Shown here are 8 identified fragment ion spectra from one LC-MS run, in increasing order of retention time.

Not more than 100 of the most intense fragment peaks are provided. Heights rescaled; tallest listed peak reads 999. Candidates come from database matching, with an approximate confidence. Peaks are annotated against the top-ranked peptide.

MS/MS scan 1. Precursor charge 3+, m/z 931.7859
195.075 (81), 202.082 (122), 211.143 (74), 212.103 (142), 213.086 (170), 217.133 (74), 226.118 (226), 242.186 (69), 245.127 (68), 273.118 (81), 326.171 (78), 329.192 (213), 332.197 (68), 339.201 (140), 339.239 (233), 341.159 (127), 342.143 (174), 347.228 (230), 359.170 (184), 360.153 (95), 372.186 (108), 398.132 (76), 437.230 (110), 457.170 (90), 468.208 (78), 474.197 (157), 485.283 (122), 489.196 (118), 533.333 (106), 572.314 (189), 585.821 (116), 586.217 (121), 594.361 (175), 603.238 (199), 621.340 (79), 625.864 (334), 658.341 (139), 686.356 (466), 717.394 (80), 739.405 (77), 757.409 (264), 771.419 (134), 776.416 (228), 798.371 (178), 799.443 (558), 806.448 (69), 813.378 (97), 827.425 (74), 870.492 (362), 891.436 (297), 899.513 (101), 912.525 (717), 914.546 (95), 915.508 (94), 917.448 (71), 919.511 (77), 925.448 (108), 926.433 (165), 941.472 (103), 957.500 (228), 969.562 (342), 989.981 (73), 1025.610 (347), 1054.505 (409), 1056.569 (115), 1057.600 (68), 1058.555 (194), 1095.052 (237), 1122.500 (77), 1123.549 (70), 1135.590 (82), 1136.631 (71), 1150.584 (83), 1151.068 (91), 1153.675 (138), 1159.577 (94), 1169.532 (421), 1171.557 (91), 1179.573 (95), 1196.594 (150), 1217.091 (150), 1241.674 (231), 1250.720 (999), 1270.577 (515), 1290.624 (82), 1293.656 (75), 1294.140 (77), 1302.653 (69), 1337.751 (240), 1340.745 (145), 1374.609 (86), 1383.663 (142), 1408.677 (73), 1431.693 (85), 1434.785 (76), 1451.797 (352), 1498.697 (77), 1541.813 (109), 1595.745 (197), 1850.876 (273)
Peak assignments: 347.228 is y3 +SLK; 533.333 is y5 +SV; 776.416 is y7 +NE; 891.436 is y8 +D; 1054.505 is y9 +Y; 1169.532 is y10 +D; 1270.577 is y11 +T; 1383.663 is y12 +I; 1498.697 is y13 +D; 1595.745 is y14 +P; 798.371 is y14(2+); 1850.876 is y17 +PGT; 989.981 is y18(2+) +K; 1095.052 is y20(2+) +PL; 1159.577 is y21(2+) +E; 1217.091 is y22(2+) +D; 1290.624 is y23(2+) +F; 212.103 is b2 +NP; 359.170 is b3 +F; 474.197 is b4 +D; 603.238 is b5 +E; 813.378 is b7 +PL; 941.472 is b8 +K; 1196.594 is b11 +PGT; 1293.656 is b12 +P; 1408.677 is b13 +D; 242.186 is y2-H2O; 1150.584 is y21-H2O(2+); 1151.068 is y21-NH3(2+); 195.075 is b2-NH3; 341.159 is b3-H2O; 342.143 is b3-NH3; 457.170 is b4-NH3; 586.217 is b5-NH3; 1179.573 is b11-NH3; 925.448 is prec-NH3(3+); 326.171 is internal-PDI; 339.239 is internal-PLK; 360.153 is internal-PFD; 468.208 is internal-PGTPD; 489.196 is internal-PFDE; 594.361 is internal-PLKPGT
Candidates: {"NPFDEPLKPGTPDITDYDNESVSLK with an M+2 precursor": 0.99}

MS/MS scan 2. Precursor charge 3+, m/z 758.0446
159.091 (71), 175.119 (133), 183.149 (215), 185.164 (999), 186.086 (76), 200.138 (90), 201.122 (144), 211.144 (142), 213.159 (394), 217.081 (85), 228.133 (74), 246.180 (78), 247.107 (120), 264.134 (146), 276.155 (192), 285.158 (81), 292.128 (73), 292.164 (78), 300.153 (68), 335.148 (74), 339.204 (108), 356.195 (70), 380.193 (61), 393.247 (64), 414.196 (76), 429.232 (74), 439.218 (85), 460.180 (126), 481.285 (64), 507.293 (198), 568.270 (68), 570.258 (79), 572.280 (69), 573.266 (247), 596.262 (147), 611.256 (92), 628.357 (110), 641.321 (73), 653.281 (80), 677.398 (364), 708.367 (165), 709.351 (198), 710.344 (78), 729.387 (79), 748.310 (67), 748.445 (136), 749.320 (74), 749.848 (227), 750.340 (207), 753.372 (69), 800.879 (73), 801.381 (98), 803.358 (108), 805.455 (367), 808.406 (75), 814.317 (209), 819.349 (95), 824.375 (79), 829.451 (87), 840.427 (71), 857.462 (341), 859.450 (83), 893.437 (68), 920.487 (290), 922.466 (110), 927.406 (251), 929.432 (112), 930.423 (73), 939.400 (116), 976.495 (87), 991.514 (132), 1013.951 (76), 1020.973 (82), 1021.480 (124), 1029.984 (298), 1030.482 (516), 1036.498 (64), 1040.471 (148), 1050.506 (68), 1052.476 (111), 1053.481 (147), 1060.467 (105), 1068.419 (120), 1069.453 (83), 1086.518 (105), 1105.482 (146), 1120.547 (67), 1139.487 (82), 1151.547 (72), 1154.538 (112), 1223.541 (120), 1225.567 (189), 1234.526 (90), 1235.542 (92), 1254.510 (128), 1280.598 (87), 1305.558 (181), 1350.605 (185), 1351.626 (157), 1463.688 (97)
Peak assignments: 246.180 is y2 +VK; 393.247 is y3 +F; 507.293 is y4 +N; 677.398 is y6 +GI; 339.204 is y6(2+); 748.445 is y7 +A; 805.455 is y8 +G; 920.487 is y9 +D; 991.514 is y10 +A; 1120.547 is y11 +E; 1350.605 is y13 +DD; 1463.688 is y14 +I; 800.879 is y15(2+) +H; 1029.984 is y19(2+); 1086.518 is y20(2+) +L; 213.159 is b2 +VL; 429.232 is b4 +SE; 808.406 is b7 +IEH; 1151.547 is b10 +IDD; 1280.598 is b11 +E; 1351.626 is b12 +A; 1020.973 is y19-H2O(2+); 1021.480 is y19-NH3(2+); 185.164 is a2; 186.086 is internal-GAG; 380.193 is internal-IEH; 801.381 is y15(2+) isotope; 1030.482 is y19(2+) isotope
Candidates: {"VLSEIEHIDDEADGAGINFVK with an M+1 precursor": 0.99}

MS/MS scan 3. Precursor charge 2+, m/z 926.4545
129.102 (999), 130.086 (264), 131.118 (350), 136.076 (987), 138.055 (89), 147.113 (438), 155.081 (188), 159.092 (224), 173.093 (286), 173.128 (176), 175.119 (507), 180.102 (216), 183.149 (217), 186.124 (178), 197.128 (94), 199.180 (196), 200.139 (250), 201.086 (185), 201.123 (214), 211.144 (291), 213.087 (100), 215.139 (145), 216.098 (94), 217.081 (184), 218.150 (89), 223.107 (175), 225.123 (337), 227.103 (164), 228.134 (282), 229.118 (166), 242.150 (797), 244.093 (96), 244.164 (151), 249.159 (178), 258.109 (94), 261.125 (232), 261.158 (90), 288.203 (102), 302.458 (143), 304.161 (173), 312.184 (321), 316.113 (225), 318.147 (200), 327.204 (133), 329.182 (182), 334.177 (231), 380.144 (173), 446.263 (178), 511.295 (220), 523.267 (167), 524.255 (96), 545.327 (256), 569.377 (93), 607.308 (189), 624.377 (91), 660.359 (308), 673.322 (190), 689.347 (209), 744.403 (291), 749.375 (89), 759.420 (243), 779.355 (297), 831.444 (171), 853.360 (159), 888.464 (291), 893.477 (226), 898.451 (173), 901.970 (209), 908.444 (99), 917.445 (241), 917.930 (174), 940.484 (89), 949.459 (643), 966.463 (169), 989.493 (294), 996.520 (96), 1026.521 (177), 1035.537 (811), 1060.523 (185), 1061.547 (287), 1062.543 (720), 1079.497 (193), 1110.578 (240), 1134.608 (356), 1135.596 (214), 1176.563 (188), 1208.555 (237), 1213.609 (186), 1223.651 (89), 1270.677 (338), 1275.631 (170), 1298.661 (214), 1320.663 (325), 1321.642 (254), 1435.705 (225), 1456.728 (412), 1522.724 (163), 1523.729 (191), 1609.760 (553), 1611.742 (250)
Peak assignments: 147.113 is y1 +K; 218.150 is y2 +A; 446.263 is y4 +DI; 545.327 is y5 +V; 660.359 is y6 +D; 759.420 is y7 +V; 888.464 is y8 +E; 1035.537 is y9 +F; 1134.608 is y10 +V; 1320.663 is y12 +GE; 1435.705 is y13 +D; 1522.724 is y14 +S; 1609.760 is y15 +S; 242.150 is b2 +LQ; 329.182 is b3 +S; 129.102 is y1-H2O; 130.086 is y1-NH3; 200.139 is y2-H2O; 201.123 is y2-NH3; 225.123 is b2-NH3; 917.445 is prec-NH3(2+); 1523.729 is y14 isotope
Candidates: {"LQSSDGEVFEVDVDIAK with an M+1 precursor": 0.99}

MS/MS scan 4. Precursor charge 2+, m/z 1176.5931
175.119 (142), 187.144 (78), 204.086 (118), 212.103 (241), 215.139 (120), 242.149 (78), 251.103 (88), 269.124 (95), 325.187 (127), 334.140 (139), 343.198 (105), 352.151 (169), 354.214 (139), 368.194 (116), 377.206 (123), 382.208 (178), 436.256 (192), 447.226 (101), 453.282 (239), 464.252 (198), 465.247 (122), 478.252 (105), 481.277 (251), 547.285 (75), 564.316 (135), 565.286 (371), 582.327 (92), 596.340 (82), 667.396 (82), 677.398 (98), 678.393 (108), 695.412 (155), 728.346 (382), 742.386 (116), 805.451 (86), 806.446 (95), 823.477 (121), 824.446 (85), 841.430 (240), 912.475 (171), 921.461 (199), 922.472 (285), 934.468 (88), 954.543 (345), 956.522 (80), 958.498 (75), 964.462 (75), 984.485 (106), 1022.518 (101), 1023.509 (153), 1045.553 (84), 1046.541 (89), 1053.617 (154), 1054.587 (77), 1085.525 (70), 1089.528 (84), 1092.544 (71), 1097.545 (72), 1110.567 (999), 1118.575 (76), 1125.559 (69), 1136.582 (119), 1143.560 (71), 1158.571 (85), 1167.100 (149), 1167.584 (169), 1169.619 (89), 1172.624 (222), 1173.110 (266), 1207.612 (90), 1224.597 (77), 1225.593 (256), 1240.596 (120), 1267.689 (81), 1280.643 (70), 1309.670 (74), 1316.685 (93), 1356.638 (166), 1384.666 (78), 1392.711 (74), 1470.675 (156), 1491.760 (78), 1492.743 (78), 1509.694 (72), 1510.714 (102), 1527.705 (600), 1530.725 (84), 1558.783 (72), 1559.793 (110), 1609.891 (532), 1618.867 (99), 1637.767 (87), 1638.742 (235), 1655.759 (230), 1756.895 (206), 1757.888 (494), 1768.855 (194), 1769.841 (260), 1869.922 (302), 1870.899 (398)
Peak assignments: 377.206 is y3 +TEK; 478.252 is y4 +T; 565.286 is y5 +S; 728.346 is y6 +Y; 841.430 is y7 +L; 912.475 is y8 +A; 1110.567 is y10 +PT; 1225.593 is y11 +D; 1356.638 is y12 +M; 1470.675 is y13 +N; 1527.705 is y14 +G; 1655.759 is y15 +Q; 1768.855 is y16 +L; 1869.922 is y17 +T; 1097.545 is y20(2+) +PNI; 368.194 is b4; 481.277 is b5 +I; 582.327 is b6 +T; 695.412 is b7 +L; 823.477 is b8 +Q; 1125.559 is b11 +GNM; 1240.596 is b12 +D; 1092.544 is y10-H2O; 1509.694 is y14-H2O; 1637.767 is y15-H2O; 1638.742 is y15-NH3; 464.252 is b5-NH3; 564.316 is b6-H2O; 677.398 is b7-H2O; 678.393 is b7-NH3; 805.451 is b8-H2O; 806.446 is b8-NH3; 453.282 is a5; 187.144 is internal-IT-CO; 212.103 is internal-PN; 215.139 is internal-IT; 242.149 is internal-LQ; 251.103 is internal-YS; 269.124 is internal-GPN; 325.187 is internal-PNI; 334.140 is internal-YST-H2O; 343.198 is internal-TLQ; 352.151 is internal-YST; 382.208 is internal-GPNI
Candidates: {"VGPNITLQGNMDPTALYSTTEK with an M+2 precursor": 0.99}

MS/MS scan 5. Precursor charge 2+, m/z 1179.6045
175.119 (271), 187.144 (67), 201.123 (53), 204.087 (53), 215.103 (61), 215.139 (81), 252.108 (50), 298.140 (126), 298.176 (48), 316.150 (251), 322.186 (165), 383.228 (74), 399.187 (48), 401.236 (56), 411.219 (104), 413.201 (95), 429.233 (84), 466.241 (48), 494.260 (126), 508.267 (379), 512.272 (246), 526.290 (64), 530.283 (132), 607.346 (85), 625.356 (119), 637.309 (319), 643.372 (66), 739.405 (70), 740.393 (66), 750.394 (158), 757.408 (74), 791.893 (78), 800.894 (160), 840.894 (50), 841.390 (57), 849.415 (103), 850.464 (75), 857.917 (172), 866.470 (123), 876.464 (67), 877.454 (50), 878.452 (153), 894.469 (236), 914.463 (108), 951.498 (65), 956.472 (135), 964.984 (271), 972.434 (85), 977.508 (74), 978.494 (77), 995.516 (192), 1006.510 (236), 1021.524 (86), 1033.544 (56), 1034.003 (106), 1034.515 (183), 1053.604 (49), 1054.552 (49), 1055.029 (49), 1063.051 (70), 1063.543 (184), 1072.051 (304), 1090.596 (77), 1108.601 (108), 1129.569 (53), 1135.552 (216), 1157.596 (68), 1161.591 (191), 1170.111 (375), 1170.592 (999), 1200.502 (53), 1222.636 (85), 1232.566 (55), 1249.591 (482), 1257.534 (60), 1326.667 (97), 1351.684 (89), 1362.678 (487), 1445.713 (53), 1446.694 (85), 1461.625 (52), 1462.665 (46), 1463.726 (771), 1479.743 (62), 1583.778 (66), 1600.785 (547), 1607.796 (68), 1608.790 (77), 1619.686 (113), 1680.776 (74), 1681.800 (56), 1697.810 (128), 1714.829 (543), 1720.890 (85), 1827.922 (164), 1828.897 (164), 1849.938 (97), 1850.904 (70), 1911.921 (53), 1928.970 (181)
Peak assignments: 175.119 is y1 +R; 322.186 is y2 +F; 508.267 is y3 +W; 637.309 is y4 +E; 750.394 is y5 +I; 878.452 is y6 +Q; 1006.510 is y7 +Q; 1135.552 is y8 +E; 1249.591 is y9 +N; 1362.678 is y10 +L; 1463.726 is y11 +T; 1600.785 is y12 +H; 800.894 is y12(2+); 1714.829 is y13 +N; 857.917 is y13(2+); 1827.922 is y14 +L; 914.463 is y14(2+); 1928.970 is y15 +T; 964.984 is y15(2+); 1021.524 is y16(2+) +I; 1072.051 is y17(2+) +T; 1129.569 is y18(2+) +D; 215.103 is b2 +VD; 316.150 is b3 +T; 429.233 is b4 +I; 530.283 is b5 +T; 643.372 is b6 +L; 757.408 is b7 +N; 894.469 is b8 +H; 995.516 is b9 +T; 1108.601 is b10 +L; 1222.636 is b11 +N; 1351.684 is b12 +E; 1479.743 is b13 +Q; 1607.796 is b14 +Q; 1720.890 is b15 +I; 1849.938 is b16 +E; 1232.566 is y9-NH3; 1445.713 is y11-H2O; 1446.694 is y11-NH3; 791.893 is y12-H2O(2+); 1697.810 is y13-NH3; 1911.921 is y15-NH3; 956.472 is y15-NH3(2+); 1063.051 is y17-H2O(2+); 1063.543 is y17-NH3(2+); 298.140 is b3-H2O; 411.219 is b4-H2O; 512.272 is b5-H2O; 625.356 is b6-H2O; 739.405 is b7-H2O; 876.464 is b8-H2O; 977.508 is b9-H2O; 978.494 is b9-NH3; 1090.596 is b10-H2O; 866.470 is a8; 1170.592 is prec-NH3(2+); 187.144 is internal-TI-CO; 215.139 is internal-TI; 252.108 is internal-NH; 466.241 is internal-TLNH; 1608.790 is b14 isotope
Candidates: {"VDTITLNHTLNEQQIEWFR with an M+1 precursor": 0.99}

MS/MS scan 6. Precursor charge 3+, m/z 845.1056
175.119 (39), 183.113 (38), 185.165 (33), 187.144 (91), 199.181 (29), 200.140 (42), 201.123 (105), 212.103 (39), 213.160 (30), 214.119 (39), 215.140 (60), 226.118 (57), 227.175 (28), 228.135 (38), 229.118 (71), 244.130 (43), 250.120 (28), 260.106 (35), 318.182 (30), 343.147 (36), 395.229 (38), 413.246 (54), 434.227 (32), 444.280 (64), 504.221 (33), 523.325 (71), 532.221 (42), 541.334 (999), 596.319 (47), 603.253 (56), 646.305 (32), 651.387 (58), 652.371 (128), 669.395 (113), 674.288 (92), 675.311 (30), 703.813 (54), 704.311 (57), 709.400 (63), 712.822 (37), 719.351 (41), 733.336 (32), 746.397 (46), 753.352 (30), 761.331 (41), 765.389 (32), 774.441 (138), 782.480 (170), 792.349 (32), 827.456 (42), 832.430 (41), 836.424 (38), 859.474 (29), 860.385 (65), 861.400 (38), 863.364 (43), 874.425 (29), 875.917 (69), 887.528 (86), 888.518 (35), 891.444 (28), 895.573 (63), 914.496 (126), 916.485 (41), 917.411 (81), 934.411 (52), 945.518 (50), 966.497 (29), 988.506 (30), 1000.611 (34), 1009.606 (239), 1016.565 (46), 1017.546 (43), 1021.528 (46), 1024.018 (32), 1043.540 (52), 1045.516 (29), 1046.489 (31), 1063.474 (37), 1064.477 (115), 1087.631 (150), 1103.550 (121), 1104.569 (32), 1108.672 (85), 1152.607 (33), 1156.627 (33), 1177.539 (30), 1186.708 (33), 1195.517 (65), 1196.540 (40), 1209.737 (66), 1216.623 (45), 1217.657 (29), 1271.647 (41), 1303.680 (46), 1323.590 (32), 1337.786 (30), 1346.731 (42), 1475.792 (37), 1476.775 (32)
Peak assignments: 444.280 is y4; 541.334 is y5 +P; 669.395 is y6 +Q; 782.480 is y7 +L; 895.573 is y8 +L; 1009.606 is y9 +N; 1108.672 is y10 +V; 1209.737 is y11 +T; 1337.786 is y12 +Q; 244.130 is b2 +DK; 532.221 is b5 +C[Carbamidomethyl]GA; 603.253 is b6 +A; 674.288 is b7 +A; 761.331 is b8 +S; 860.385 is b9 +V; 917.411 is b10 +G; 1064.477 is b11 +F; 1195.517 is b12 +M; 1323.590 is b13 +Q; 712.822 is b14(2+) +T; 875.917 is b17(2+) +VNL; 523.325 is y5-H2O; 651.387 is y6-H2O; 652.371 is y6-NH3; 226.118 is b2-H2O; 1046.489 is b11-H2O; 703.813 is b14-H2O(2+); 704.311 is b14-NH3(2+); 753.352 is b15-H2O(2+); 504.221 is a5; 733.336 is a8; 183.113 is internal-TV-H2O; 199.181 is internal-LL-CO; 200.140 is internal-NL-CO; 201.123 is internal-TV; 214.119 is internal-VN; 227.175 is internal-LL; 228.135 is internal-NL; 260.106 is internal-MQ; 395.229 is internal-PPTV
Candidates: {"DKC[Carbamidomethyl]GAAASVGFMQTVNLLQPPTVK with an M+1 precursor": 0.99}

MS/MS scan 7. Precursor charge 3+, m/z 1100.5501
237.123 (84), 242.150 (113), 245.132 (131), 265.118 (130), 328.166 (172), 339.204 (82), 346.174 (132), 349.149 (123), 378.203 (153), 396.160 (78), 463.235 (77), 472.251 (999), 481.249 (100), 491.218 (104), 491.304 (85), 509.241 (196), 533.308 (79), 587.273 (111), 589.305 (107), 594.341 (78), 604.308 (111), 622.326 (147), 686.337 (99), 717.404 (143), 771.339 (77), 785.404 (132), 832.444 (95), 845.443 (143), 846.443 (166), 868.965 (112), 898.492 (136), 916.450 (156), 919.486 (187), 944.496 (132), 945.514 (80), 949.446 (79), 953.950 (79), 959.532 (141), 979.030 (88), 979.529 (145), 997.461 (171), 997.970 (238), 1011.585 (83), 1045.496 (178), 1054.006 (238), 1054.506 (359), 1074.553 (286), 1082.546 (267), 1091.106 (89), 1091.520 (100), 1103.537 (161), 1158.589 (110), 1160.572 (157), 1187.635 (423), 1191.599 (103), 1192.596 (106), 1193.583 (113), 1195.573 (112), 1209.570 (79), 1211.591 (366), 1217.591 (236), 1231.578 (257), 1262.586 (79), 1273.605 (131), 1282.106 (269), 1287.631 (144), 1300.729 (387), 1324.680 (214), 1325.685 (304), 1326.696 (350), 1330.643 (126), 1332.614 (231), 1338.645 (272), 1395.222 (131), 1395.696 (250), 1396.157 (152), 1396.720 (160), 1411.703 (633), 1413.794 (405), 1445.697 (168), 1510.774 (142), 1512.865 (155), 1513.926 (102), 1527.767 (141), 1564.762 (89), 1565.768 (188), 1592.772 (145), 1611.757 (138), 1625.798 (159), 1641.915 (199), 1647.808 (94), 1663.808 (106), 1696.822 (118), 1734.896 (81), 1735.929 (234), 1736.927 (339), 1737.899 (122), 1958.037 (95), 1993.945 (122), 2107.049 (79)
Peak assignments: 472.251 is y4; 587.273 is y5 +D; 916.450 is y8 +SNK; 1045.496 is y9 +E; 1231.578 is y10 +W; 1332.614 is y11 +T; 1445.697 is y12 +L; 1592.772 is y13 +F; 1663.808 is y14 +A; 953.950 is y16(2+) +NE; 1993.945 is y17 +S; 997.461 is y17(2+); 1054.006 is y18(2+) +L; 1103.537 is y19(2+) +V; 1160.572 is y20(2+) +N; 1217.591 is y21(2+) +N; 1282.106 is y22(2+) +E; 1338.645 is y23(2+) +L; 245.132 is b2 +IM; 346.174 is b3 +T; 509.241 is b4 +Y; 622.326 is b5 +L; 1191.599 is b10; 1273.605 is y22-NH3(2+); 328.166 is b3-H2O; 604.308 is b5-H2O; 717.404 is b6-H2O; 846.443 is b7-H2O; 481.249 is a4; 378.203 is internal-TYL; 396.160 is internal-MTY; 997.970 is y17(2+) isotope; 1054.506 is y18(2+) isotope; 1192.596 is b10 isotope
Candidates: {"IMTYLLENNVLSNEAFLTWESNKDPAER with an M+2 precursor": 0.99}

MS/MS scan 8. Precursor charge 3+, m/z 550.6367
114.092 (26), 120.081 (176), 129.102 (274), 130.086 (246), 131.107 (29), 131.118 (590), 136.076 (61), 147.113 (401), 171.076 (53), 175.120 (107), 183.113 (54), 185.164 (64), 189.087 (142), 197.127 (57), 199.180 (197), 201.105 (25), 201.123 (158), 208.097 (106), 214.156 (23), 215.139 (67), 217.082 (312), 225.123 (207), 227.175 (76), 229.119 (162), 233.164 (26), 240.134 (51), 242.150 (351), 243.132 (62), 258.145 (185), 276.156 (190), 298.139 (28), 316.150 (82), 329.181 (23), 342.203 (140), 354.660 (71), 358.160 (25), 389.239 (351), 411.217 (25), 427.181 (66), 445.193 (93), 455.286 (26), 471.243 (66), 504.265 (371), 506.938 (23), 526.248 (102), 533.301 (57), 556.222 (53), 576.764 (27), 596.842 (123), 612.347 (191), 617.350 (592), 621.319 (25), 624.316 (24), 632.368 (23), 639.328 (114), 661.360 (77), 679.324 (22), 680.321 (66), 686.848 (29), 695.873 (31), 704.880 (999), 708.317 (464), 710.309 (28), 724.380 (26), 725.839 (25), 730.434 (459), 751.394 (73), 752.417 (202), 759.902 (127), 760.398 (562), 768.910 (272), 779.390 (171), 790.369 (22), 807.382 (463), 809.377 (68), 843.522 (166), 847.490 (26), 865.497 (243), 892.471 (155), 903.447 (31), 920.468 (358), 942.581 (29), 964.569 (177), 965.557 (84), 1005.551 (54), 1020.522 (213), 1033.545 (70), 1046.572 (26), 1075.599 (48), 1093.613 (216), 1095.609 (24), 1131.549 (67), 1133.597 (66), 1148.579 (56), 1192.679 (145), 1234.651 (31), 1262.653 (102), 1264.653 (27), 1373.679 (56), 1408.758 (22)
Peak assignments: 147.113 is y1 +K; 276.156 is y2 +E; 389.239 is y3 +L; 504.265 is y4 +D; 617.350 is y5 +I; 730.434 is y6 +I; 843.522 is y7 +L; 942.581 is y8 +V; 1093.613 is y9 +E[Cation:Na]; 1192.679 is y10 +V; 596.842 is y10(2+); 661.360 is y11(2+) +E; 1408.758 is y12 +S; 704.880 is y12(2+); 768.910 is y13(2+) +Q; 242.150 is b2 +LQ; 329.181 is b3 +S; 708.317 is b6 +EVE[Cation:Na]; 807.382 is b7 +V; 920.468 is b8 +L; 1033.545 is b9 +I; 129.102 is y1-H2O; 130.086 is y1-NH3; 258.145 is y2-H2O; 1075.599 is y9-H2O; 695.873 is y12-H2O(2+); 759.902 is y13-H2O(2+); 760.398 is y13-NH3(2+); 225.123 is b2-NH3; 903.447 is b8-NH3; 214.156 is a2; 680.321 is a6; 779.390 is a7; 892.471 is a8; 1005.551 is a9; 189.087 is internal-SE-CO; 199.180 is internal-LI-CO; 201.123 is internal-EV-CO; 215.139 is internal-LE-CO; 217.082 is internal-SE; 227.175 is internal-LI; 229.119 is internal-EV; 243.132 is internal-LE; 298.139 is internal-SEV-H2O; 316.150 is internal-SEV; 342.203 is internal-IID; 358.160 is internal-DLE; 455.286 is internal-LIID; 471.243 is internal-IDLE
Candidates: {"LQSEVEVLIIDLEK with a sodium ion in place of a proton (+21.982 Da); the site is not settled": 0.90}

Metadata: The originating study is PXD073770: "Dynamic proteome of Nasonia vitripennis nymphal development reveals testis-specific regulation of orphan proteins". This sample is of Nasonia vitripennis origin. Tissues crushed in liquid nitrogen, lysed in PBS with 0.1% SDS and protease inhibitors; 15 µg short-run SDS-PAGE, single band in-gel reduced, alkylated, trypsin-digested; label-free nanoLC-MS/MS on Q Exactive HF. Proteins were cut into peptides with trypsin. The mass spectrometer used for acquisition was Q Exactive HF.